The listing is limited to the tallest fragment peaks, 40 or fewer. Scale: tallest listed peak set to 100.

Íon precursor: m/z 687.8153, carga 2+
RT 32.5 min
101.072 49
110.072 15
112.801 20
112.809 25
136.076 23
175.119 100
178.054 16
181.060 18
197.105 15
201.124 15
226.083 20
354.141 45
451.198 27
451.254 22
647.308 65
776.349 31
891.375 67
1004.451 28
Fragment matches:
- y1, 175.119
- y5, 647.308
- y6, 776.349
- y7, 891.375
- y8, 1004.451
- b2-NH3, 226.083
- b3-NH3, 354.141
- a1, 101.072
Putative peptide: QNQLDESQQER (confidence 0.99)
Mods: none | Calculated monoisotopic mass: 1373.6171 Da | Precursor error: -0.8 ppm | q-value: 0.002 | From protein: Calcium-binding and coiled-coil domain-containing protein 1 (CALCOCO1, Q9P1Z2) | Specificity: one end was not made by the enzyme | Order not fixed by the main ion series: Q1-Q3, S7-E10

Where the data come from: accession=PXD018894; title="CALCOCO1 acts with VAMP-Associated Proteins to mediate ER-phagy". Species sampled: Homo sapiens. Experimental condition: strain: Flp-In T-REx HEK293; material: cell lysate; genotype: stable expression of EGFP-CALCOCO1; treatment: bait: EGFP-CALCOCO1; extract: GFP immunoprecipitate. The peptides come from proteins digested with trypsin. Acquisition: HCD on Q Exactive.